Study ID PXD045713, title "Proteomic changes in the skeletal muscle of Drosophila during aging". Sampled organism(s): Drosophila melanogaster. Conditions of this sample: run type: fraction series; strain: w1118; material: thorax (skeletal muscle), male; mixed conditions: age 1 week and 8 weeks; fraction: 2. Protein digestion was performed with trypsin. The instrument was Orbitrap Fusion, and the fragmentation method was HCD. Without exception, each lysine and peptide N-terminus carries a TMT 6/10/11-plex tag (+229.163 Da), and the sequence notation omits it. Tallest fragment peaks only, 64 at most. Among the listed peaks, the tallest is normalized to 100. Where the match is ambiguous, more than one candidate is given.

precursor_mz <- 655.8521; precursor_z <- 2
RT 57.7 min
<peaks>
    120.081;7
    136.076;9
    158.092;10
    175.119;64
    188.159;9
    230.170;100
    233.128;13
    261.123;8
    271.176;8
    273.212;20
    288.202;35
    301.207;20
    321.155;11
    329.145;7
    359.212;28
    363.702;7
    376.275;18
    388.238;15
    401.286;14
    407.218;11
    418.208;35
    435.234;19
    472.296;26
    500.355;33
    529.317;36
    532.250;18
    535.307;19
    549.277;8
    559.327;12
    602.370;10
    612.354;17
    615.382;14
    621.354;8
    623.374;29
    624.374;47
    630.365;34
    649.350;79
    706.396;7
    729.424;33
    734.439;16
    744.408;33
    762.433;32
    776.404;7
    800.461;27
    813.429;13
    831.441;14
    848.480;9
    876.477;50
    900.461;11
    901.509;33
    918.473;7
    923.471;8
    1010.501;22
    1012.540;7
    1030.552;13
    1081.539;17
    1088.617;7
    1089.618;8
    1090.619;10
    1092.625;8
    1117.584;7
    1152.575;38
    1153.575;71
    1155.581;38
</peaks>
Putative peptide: ASFNINPYR
Conf.: strong
PTMs: only the fixed ones | Chemical formula: C57[13C]4H92N15[15N]O16 | Monoisotopic mass: 1309.6982 Da | Intensity explained: 42% | Residues the ladder does not order: P7-Y8
Interpreted peaks:
<peaks>
    120.081;7 (imm. F)
    136.076;9 (imm. Y)
    158.092;10 (y1-NH3)
    175.119;64 (y1)
    188.159;9 (unknown)
    230.170;100 (intact tag)
    233.128;13 (unknown)
    261.123;8 (unknown)
    271.176;8 (unknown)
    273.212;20 (a1)
    288.202;35 (unknown)
    301.207;20 (b1)
    321.155;11 (y2-NH3)
    329.145;7 (unknown)
    359.212;28 (unknown)
    363.702;7 (unknown)
    376.275;18 (unknown)
    388.238;15 (b2)
    401.286;14 (unknown)
    407.218;11 (unknown)
    418.208;35 (y3-NH3)
    435.234;19 (y3)
    472.296;26 (unknown)
    500.355;33 (unknown)
    529.317;36 (unknown)
    532.250;18 (y4-NH3)
    535.307;19 (b3)
    549.277;8 (y4)
    559.327;12 (unknown)
    602.370;10 (unknown)
    612.354;17 (unknown)
    615.382;14 (unknown)
    621.354;8 (a4)
    623.374;29 (unknown)
    624.374;47 (unknown)
    630.365;34 (unknown)
    649.350;79 (b4)
    706.396;7 (unknown)
    729.424;33 (unknown)
    734.439;16 (a5)
    744.408;33 (unknown)
    762.433;32 (b5)
    776.404;7 (y6)
    800.461;27 (unknown)
    813.429;13 (unknown)
    831.441;14 (unknown)
    848.480;9 (a6)
    876.477;50 (b6)
    900.461;11 (unknown)
    901.509;33 (unknown)
    918.473;7 (unknown)
    923.471;8 (y7)
    1010.501;22 (y8)
    1012.540;7 (unknown)
    1030.552;13 (unknown)
    1081.539;17 (unknown)
    1088.617;7 (unknown)
    1089.618;8 (unknown)
    1090.619;10 (unknown)
    1092.625;8 (unknown)
    1117.584;7 (unknown)
    1152.575;38 (unknown)
    1153.575;71 (unknown)
    1155.581;38 (unknown)
</peaks>